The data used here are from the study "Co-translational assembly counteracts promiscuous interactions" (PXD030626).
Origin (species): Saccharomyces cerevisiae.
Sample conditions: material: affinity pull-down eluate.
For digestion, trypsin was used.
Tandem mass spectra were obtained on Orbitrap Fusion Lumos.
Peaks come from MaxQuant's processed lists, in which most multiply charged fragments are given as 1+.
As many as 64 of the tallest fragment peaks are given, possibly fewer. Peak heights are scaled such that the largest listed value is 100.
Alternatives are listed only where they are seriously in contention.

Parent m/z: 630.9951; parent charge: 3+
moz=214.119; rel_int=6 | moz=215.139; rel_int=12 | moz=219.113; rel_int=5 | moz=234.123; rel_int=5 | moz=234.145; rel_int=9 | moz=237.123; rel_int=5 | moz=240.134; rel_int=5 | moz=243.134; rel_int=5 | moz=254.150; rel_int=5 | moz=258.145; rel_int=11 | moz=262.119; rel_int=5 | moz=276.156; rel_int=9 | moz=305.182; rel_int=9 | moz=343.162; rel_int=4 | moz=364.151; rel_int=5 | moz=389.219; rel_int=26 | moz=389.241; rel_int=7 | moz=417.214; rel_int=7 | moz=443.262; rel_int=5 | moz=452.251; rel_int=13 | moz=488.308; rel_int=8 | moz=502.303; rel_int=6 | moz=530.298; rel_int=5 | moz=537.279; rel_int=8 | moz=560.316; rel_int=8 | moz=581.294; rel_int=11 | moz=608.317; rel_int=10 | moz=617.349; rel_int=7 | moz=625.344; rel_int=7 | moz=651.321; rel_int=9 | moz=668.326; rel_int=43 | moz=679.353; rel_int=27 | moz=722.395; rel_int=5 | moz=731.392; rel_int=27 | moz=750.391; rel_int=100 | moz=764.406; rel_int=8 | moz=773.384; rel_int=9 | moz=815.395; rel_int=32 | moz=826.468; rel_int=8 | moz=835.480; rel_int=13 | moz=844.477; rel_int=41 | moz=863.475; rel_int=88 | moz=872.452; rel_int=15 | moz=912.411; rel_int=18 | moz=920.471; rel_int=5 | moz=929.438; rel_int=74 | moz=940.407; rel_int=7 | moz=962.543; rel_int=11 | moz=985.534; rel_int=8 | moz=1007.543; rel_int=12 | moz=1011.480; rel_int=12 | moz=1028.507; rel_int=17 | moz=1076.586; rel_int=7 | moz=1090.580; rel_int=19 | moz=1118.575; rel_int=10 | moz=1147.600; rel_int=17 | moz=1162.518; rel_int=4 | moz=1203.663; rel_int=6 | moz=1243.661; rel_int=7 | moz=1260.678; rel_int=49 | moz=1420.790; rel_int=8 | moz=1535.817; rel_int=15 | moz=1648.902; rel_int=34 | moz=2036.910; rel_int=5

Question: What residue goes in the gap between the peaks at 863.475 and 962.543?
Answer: Delta = 99.068; match: valine (V) (residue mass 99.068).

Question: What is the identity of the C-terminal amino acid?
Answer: K (lysine).

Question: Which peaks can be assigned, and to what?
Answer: 234.145 [y(2)]; 305.182 [y(3)]; 452.251 [y(4)]; 581.294 [y(5)]; 668.326 [y(6)]; 815.395 [y(7)]; 929.438 [y(8)]; 1028.507 [y(9)]; 537.279 [b(5)]; 608.317 [b(6)]; 679.353 [b(7)]; 750.391 [b(8)]; 863.475 [b(9)]; 962.543 [b(10)]; 1076.586 [b(11)]; 912.411 [y(8)-NH3]; 1011.480 [y(9)-NH3]; 773.384 [y(15)-NH3 2+]; 722.395 [a(8)]; 835.480 [a(9)]; 214.119 [VN internal]; 219.113 [FA internal]; 234.123 [NF-CO internal]; 262.119 [NF internal]; 364.151 [FSE internal]

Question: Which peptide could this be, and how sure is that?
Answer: VQTHAAAALVNFSEFASK (99%)

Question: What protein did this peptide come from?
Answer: Importin subunit beta-3 (PSE1, P32337), residues 467 to 484.

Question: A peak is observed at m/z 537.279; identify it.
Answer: m/z 537.279 is assigned as b(5), that is, the first 5 residues (VQTHA), charge 1+.